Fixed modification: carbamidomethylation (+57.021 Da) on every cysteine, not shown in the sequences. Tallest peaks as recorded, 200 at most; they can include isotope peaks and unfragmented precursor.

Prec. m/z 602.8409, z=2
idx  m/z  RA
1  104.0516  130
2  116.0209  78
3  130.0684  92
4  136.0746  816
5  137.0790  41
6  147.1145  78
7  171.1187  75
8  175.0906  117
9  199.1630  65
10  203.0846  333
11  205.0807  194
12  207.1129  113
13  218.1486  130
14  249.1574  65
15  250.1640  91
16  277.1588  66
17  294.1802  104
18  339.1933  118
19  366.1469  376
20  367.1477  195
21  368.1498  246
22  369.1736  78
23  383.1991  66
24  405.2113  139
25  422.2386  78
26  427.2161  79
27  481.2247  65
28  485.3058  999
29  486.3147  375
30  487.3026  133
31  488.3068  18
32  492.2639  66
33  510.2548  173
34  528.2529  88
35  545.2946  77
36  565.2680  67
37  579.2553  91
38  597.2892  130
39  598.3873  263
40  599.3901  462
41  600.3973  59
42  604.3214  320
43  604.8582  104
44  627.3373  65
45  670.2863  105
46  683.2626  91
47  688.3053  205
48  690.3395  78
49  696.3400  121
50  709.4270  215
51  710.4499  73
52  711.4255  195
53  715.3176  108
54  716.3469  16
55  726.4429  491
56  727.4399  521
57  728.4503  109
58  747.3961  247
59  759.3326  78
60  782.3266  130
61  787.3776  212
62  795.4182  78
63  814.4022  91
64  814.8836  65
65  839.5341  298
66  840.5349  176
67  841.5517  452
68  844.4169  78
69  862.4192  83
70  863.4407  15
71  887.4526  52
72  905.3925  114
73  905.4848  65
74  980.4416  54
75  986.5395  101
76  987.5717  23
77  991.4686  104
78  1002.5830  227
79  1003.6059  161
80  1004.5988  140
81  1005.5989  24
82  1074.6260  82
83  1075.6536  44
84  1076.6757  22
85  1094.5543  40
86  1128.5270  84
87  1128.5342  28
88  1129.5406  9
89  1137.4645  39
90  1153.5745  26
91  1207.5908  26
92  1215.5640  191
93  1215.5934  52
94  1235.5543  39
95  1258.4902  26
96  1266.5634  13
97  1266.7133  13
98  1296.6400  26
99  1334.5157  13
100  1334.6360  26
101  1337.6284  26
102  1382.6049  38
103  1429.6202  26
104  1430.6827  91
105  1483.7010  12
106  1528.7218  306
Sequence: MAYLQIPGIAK
Reliability: almost certain, 99%
Chemical formula: C56H93N13O14S
Calculated mass: 1203.6686 Da
Error: -1.1 ppm
Intensity explained: 35%
Bond coverage: 7 of 10
From protein: Calcium-activated chloride channel regulator 1 (CLCA1, A8K7I4)
Species: Homo sapiens
Observed mass: 1203.667 Da
Residues the ladder does not order: M1-A2, P7-I9
Labelled peaks: y1 at 147.1145; y2 at 218.1486; y5 at 485.3058; y6 at 598.3873; y7 at 726.4429; y8 at 839.5341; y9 at 1002.5830; b2 at 203.0846; b3 at 366.1469; y7-NH3 at 709.4270; a2 at 175.0906; int YLQ at 405.2113; immonium M at 104.0516; immonium Y at 136.0746; immonium Y iso1 at 137.0790; b3 iso1 at 367.1477; y8 iso1 at 840.5349

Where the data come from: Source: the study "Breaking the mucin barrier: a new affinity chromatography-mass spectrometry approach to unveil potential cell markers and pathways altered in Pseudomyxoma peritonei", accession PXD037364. Species listed for the study: Homo sapiens and Trypanosoma cruzi cruzi. Proteins were subjected to digestion with trypsin. Spectra were acquired on TripleTOF 6600.